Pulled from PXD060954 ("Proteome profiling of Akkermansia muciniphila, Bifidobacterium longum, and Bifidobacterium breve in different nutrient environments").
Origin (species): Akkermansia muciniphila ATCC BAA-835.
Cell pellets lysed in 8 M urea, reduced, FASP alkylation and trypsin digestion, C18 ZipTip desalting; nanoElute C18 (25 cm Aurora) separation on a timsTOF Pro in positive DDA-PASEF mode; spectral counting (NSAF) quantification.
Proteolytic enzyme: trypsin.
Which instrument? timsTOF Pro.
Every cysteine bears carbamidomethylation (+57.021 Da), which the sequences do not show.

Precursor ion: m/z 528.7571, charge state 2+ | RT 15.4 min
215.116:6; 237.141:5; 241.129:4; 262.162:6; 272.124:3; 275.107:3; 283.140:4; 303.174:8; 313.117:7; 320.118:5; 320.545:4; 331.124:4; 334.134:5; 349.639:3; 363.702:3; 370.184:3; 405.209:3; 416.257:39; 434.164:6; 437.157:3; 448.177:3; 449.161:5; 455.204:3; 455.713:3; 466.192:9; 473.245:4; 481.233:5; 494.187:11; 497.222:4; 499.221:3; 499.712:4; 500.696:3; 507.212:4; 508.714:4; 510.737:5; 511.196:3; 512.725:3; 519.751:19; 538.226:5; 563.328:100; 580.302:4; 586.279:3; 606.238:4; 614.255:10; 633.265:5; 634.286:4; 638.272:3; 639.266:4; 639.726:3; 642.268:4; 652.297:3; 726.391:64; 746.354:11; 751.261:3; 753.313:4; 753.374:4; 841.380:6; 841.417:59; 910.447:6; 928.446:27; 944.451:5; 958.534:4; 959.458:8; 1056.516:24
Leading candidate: GASDYFLAGR
Probability: 99%
Mods: none
Calculated mass: 1055.5036 Da
Mass error: -3.7 ppm
Explained intensity: 59%
Bonds covered: 6 of 9
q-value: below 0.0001
From protein: SSS sodium solute transporter superfamily (Amuc_0970, B2UQR7)
Residues: 116-125
Measured neutral mass: 1055.500 Da
Peak annotations: y2-NH3 (215.116); y3 (303.174); b4-H2O (313.117); b4 (331.124); y6++ (363.702); y4 (416.257); a5 (466.192); b5 (494.187); parent-H2O++ (519.751); y5 (563.328); y6 (726.391); y7 (841.417); y8 (928.446)